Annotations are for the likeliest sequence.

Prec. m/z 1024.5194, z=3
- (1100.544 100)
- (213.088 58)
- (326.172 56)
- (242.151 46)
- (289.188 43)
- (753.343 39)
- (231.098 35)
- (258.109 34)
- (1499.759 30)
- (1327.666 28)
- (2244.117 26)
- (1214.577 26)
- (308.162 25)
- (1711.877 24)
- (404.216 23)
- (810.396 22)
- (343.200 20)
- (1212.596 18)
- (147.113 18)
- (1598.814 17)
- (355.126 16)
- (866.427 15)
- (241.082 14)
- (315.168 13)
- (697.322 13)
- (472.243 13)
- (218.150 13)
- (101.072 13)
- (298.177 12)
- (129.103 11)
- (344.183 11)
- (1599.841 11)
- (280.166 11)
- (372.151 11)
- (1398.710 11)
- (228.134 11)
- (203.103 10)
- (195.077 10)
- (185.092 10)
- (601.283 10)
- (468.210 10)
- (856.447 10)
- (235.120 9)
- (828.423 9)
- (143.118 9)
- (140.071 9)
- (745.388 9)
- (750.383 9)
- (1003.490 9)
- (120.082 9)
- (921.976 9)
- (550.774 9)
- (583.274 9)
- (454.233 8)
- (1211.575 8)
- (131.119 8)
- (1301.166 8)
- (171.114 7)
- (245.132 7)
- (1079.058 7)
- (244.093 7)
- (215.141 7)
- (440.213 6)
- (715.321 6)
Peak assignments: [(101.072, "immonium Q"), (129.103, "y1-H2O"), (143.118, "int(IG-CO)"), (147.113, "y1"), (171.114, "int(IG)"), (203.103, "a2"), (213.088, "b2-H2O"), (215.141, "int(TI)"), (218.150, "y2"), (228.134, "int(NL)"), (231.098, "b2"), (235.120, "int(PH)"), (242.151, "int(IQ)"), (244.093, "int(EN)"), (245.132, "int(LM)"), (258.109, "int(QE)"), (289.188, "y3"), (315.168, "int(NLS)"), (326.172, "b3-H2O"), (343.200, "int(TIQ)"), (344.183, "b3"), (372.151, "int(QEN)"), (404.216, "y4"), (454.233, "b4-H2O"), (472.243, "b4"), (550.774, "y10^2"), (583.274, "b5-H2O"), (601.283, "b5"), (697.322, "b6-H2O"), (715.321, "b6"), (750.383, "y14^2"), (753.343, "y7"), (810.396, "b7-H2O"), (828.423, "b7"), (856.447, "y16^2"), (866.427, "y8"), (921.976, "y17^2"), (1003.490, "y9"), (1079.058, "y20^2"), (1100.544, "y10"), (1211.575, "b11-H2O"), (1212.596, "b11-NH3"), (1214.577, "y11"), (1327.666, "y12"), (1398.710, "y13"), (1499.759, "y14"), (1598.814, "y15"), (1711.877, "y16"), (2244.117, "y21")]
Leading candidate: ETIQENLSNSLMLVTALNPHIGYEN[Deamidated]AAK
Confidence: 0.99
Chemical formula: C133H215N35O46S; Precursor mass error: +2.7 ppm; Explained intensity: 85%; Bond coverage: 22 of 27; Species: Bacillus subtilis; Residues the ladder does not order: E1-T2, N9-L11, G22-E24

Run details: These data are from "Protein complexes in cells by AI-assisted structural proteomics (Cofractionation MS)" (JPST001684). The sample derives from Bacillus subtilis subsp. subtilis str. 168. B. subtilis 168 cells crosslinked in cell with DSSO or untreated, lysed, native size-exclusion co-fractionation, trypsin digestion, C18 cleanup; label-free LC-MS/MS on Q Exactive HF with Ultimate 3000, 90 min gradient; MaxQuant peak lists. Sample details: strain: 168. The proteins had been digested by trypsin.